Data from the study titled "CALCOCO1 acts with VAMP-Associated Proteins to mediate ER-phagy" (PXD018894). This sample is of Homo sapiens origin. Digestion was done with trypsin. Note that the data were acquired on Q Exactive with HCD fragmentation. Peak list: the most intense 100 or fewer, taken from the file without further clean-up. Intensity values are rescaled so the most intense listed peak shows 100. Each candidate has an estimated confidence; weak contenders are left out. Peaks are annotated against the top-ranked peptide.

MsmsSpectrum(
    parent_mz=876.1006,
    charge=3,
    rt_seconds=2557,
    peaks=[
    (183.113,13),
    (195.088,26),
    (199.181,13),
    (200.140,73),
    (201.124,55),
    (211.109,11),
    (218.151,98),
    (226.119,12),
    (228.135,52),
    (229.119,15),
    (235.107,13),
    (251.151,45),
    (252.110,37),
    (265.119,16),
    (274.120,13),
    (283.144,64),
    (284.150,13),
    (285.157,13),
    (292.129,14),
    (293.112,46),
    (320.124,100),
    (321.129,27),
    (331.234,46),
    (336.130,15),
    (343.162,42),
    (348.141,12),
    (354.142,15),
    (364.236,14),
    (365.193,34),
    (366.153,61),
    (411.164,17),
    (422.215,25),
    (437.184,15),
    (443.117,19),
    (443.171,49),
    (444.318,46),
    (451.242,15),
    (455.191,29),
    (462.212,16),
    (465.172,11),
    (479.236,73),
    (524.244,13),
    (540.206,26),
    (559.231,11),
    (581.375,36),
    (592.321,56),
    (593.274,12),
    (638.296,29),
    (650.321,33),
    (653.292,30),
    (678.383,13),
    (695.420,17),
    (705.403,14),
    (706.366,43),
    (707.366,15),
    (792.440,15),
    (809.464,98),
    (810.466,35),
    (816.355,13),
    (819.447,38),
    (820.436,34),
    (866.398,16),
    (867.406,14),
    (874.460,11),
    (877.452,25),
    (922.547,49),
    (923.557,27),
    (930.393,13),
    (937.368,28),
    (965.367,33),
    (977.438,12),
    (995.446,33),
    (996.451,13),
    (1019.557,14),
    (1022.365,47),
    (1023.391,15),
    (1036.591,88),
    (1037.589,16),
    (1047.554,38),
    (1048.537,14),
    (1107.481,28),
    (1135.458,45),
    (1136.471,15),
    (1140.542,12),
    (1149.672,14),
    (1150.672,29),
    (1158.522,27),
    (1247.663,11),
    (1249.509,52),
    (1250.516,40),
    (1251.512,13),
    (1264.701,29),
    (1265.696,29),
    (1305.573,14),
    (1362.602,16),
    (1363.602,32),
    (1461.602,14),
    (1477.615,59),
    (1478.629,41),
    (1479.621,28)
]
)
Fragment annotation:
218.151 → y2
331.234 → y3
444.318 → y4
581.375 → y5
695.420 → y6
809.464 → y7
922.547 → y8
1036.591 → y9
1149.672 → y10
1264.701 → y11
320.124 → b3
965.367 → b8
1135.458 → b10
1249.509 → b11
1362.602 → b12
1477.615 → b13
200.140 → y2-H2O
201.124 → y2-NH3
678.383 → y6-NH3
792.440 → y7-NH3
1019.557 → y9-NH3
1247.663 → y11-NH3
465.172 → b4-H2O
559.231 → b10-H2O²⁺
292.129 → a3
937.368 → a8
1107.481 → a10
285.157 → int GIN
336.130 → int SEH-H2O
343.162 → int NID
354.142 → int SEH
364.236 → int HLI
365.193 → int NHL
366.153 → int NNH
411.164 → int SEHG
422.215 → int HGIN
479.236 → int INNH
321.129 → b3 13C
810.466 → y7 13C
923.557 → y8 13C
1037.589 → y9 13C
1136.471 → b10 13C
1250.516 → b11 13C
1251.512 → b11 13C2
1265.696 → y11 13C
1478.629 → b13 13C
1479.621 → b13 13C2
Sequence: GDFYESEHGINIDLNINNHLIAK [99%]
Formula: C116H176N32O38
Theoretical neutral mass: 2625.2823 Da
Precursor mass error: -0.9 ppm
Cleavages seen: 14 of 22
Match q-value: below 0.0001
Protein: Protein SON (SON, P18583)
Neutral mass: 2625.280 Da
Order taken from the database: G1-F3, Y4-H8, G9-I10, A22-K23